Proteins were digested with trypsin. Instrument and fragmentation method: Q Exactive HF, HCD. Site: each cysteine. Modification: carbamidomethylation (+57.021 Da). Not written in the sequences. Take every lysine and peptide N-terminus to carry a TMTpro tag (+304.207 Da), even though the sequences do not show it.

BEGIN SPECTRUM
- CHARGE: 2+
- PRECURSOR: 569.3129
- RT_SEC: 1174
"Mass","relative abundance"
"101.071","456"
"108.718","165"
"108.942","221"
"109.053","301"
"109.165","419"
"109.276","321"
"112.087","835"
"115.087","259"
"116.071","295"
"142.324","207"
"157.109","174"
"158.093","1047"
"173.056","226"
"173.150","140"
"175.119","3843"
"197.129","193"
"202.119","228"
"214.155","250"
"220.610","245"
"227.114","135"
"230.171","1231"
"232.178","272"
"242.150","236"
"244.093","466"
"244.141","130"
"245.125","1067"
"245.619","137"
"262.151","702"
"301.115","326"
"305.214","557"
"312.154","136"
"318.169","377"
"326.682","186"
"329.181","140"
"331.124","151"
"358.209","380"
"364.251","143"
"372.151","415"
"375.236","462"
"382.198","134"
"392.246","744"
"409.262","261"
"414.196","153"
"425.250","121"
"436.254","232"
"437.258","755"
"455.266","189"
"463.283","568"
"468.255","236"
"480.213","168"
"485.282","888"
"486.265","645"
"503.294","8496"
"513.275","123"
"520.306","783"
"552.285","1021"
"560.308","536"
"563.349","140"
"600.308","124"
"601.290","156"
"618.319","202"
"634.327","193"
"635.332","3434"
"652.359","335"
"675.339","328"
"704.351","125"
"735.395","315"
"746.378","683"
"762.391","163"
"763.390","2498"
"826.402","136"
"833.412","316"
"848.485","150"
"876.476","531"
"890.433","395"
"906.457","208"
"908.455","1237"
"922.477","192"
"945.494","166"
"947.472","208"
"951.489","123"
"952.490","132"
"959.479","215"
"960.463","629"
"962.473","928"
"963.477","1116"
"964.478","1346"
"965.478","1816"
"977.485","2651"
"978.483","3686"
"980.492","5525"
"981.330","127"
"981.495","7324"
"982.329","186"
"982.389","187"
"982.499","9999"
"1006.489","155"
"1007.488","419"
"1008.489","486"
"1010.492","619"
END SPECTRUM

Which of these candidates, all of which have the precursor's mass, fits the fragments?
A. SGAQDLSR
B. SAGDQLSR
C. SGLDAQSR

Option B.

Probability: 0.99
Interpreted peaks: 101.071 [immonium Q], 112.087 [immonium R-NH3], 157.109 [y1-H2O], 158.093 [y1-NH3], 175.119 [y1], 244.093 [internal AGD], 244.141 [y2-H2O], 245.125 [y2-NH3], 262.151 [y2], 301.115 [internal GDQ], 305.214 [tag ion], 329.181 [internal QLS], 358.209 [y3-NH3], 364.251 [a1], 372.151 [internal AGDQ], 375.236 [y3], 392.246 [b1], 414.196 [internal GDQL], 463.283 [b2], 485.282 [y4-H2O], 486.265 [y4-NH3], 503.294 [y4], 520.306 [b3], 560.308 [p-H2O²⁺], 600.308 [y5-H2O], 601.290 [y5-NH3], 618.319 [y5], 635.332 [b4], 675.339 [y6], 735.395 [a5], 746.378 [y7], 763.390 [b5], 848.485 [a6], 876.476 [b6], 945.494 [b7-H2O]